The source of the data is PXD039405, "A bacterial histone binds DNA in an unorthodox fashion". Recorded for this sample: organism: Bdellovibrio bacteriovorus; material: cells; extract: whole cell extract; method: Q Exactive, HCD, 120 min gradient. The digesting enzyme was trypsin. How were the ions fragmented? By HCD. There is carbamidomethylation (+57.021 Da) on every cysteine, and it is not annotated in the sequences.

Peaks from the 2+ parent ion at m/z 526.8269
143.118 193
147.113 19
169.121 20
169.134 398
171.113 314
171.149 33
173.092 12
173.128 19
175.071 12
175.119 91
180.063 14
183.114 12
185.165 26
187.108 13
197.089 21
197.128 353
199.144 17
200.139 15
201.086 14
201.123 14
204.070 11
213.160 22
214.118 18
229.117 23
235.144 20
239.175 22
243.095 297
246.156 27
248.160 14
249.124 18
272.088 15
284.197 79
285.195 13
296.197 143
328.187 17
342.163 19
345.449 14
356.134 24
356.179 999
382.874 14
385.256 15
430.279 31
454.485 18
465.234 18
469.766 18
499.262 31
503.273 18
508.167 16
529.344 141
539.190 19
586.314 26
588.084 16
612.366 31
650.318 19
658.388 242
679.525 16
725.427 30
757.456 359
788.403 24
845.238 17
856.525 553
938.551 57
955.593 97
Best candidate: PVVVEVALAR [99%]
PTMs: none | Formula: C48H85N13O13 | Explained intensity: 60% | Cleavages seen: 8 of 9 | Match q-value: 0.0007 | Source protein: Type 2 DNA topoisomerase 6 subunit B (top6B, A0A150WNL2) | Residues whose order the peaks leave open: A7-L8
Peak annotations:
143.118 → int. VA-28
169.134 → a2
171.113 → int. VA
171.149 → int. VV-28
175.119 → y1
197.128 → b2
199.144 → int. VV
201.123 → int. VE-28
229.117 → int. VE
246.156 → y2
284.197 → int. VAL
296.197 → b3
328.187 → int. VVE
430.279 → y4
529.344 → y5
658.388 → y6
757.456 → y7
856.525 → y8
955.593 → y9